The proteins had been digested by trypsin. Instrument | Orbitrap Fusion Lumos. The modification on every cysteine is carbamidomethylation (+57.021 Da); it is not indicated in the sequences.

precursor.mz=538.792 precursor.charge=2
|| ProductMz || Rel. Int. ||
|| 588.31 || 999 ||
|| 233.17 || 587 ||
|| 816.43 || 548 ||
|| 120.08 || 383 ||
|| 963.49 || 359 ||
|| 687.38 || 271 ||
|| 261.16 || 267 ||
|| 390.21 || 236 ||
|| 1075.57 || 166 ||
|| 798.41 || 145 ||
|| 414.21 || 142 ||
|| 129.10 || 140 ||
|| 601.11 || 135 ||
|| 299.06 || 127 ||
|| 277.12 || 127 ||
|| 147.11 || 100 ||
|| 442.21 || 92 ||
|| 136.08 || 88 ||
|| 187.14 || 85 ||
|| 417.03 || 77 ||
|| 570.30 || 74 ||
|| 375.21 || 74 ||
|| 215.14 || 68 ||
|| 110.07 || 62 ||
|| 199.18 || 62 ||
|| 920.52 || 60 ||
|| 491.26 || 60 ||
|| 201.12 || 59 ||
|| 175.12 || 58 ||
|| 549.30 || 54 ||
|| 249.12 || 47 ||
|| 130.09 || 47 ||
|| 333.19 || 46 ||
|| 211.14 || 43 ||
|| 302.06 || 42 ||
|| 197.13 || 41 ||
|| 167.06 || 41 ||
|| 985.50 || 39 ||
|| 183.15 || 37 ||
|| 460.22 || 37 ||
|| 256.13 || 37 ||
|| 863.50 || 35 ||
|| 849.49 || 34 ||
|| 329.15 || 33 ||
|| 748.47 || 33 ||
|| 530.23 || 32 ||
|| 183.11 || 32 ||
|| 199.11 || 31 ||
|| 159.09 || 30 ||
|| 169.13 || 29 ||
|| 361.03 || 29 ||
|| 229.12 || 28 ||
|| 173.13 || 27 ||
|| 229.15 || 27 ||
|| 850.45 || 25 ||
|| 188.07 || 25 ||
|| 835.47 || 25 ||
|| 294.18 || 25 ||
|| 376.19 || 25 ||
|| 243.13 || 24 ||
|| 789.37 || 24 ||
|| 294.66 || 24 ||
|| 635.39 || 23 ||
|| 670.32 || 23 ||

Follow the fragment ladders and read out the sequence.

The precursor sits at m/z 538.792 with charge 2+, so the neutral mass is 1075.569 Da.

Reading the y ions from the C-terminus, with water plus a proton (19.018) as the start:
y1 147.11: +128.09 = K
y2 333.19: +186.08 = W
y4 491.26: +158.07 = a mass that would fit A + S, or G + T
y5 588.31: +97.05 = P
y7 816.43: +228.12 = a mass that would fit D + L/I, or E + V
y8 963.49: +147.06 = F
Last y ion to MH+: 113.09 = L/I

b series, read from the N-terminus, beginning at a proton (1.007):
b2 261.16: +260.15 = a mass that would fit F + L/I
b3 390.21: +129.05 = E

Joining the ladders at b 390.21 and y 588.31: 99.06 = V

So far the sequence reads LFEVP{158.07}WK, with masses in place of the unread parts. Leu and Ile weigh the same, so both are written L.

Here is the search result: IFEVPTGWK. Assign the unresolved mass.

Gap 158.07 -> TG (158.069)
The whole peptide comes to 1075.570 Da, against 1075.569 measured.

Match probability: 0.99
Peak labels: {"120.08": "immonium F", "129.10": "y1-H2O", "130.09": "y1-NH3", "147.11": "y1", "159.09": "immonium W", "169.13": "int VP-CO", "197.13": "int VP", "199.11": "int PT", "201.12": "int EV-CO", "229.12": "int EV", "233.17": "a2", "249.12": "int FE-CO", "256.13": "int PTG", "261.16": "b2", "277.12": "int FE", "294.66": "y5++", "333.19": "y2", "376.19": "int FEV", "390.21": "b3", "442.21": "int PTGW", "491.26": "y4", "570.30": "y5-H2O", "588.31": "y5", "798.41": "y7-H2O", "816.43": "y7", "963.49": "y8"}